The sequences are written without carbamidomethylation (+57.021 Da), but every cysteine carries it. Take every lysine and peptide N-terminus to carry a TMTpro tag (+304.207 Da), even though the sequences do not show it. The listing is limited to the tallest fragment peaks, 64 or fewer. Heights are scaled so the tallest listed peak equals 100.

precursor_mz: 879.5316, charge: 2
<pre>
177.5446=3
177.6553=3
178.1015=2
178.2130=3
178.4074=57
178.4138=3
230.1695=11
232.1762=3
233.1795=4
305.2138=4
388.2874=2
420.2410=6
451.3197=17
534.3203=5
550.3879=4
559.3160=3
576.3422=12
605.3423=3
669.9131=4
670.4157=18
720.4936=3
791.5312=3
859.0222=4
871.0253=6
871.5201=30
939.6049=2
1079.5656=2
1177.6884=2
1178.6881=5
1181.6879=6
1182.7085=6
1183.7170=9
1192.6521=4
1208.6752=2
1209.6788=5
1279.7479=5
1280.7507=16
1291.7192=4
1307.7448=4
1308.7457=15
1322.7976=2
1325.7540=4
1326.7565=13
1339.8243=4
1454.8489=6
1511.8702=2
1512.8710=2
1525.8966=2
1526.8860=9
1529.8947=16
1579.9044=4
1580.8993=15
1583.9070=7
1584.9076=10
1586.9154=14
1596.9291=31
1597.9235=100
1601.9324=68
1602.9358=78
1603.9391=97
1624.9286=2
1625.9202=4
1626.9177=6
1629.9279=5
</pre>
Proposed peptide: DRPFFAGLVK - 90%
Monoisotopic mass: 1757.0485 Da
Precursor mass error: +0.1 ppm
Matched intensity: 9%
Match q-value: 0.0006
Fragment matches: {"451.3197": "y1", "576.3422": "b2", "871.0253": "prec-NH3++", "420.2410": "b1", "1279.7479": "a9", "669.9131": "y9++", "550.3879": "y2", "305.2138": "whole tag", "1307.7448": "b9", "559.3160": "b2-NH3", "791.5312": "y5", "720.4936": "y4", "1208.6752": "b8"}

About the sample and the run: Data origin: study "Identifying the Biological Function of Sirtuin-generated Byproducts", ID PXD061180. Source species: Homo sapiens. The peptides come from proteins digested with trypsin. Instrument used: Orbitrap Fusion Lumos. Fragmentation used: HCD.